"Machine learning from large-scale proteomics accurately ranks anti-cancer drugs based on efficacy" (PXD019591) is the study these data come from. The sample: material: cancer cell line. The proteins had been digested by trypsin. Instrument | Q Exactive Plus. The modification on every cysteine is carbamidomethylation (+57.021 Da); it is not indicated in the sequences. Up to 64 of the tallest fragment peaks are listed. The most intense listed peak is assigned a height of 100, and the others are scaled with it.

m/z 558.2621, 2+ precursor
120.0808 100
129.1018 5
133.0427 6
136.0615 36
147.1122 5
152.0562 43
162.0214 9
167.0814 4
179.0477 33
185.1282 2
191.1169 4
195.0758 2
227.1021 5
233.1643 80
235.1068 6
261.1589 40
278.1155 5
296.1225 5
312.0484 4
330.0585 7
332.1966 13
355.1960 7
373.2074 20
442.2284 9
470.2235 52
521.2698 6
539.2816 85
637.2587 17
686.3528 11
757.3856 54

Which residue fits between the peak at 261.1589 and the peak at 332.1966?
The two peaks differ by 71.0377; this matches alanine (A), residue mass 71.0371.

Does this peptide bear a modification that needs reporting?
Yes, it has phosphorylation on S6.

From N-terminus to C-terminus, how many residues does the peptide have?
A total of 9 residues.

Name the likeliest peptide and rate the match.
FLAFPS(ph)PEK
Probability: 0.99
Runners-up: -

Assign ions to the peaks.
- 120.0808: immonium F
- 129.1018: y1-H2O
- 147.1122: y1
- 185.1282: int. LA
- 227.1021: int. PE
- 233.1643: a2
- 261.1589: b2
- 332.1966: b3
- 355.1960: y3-H2O
- 373.2074: y3
- 442.2284: y4-H3PO4
- 539.2816: y5-H3PO4
- 637.2587: y5
- 686.3528: y6-H3PO4
- 757.3856: y7-H3PO4

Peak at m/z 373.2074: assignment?
That peak, m/z 373.2074, is y3: the last 3 residues (PEK), charge 1+.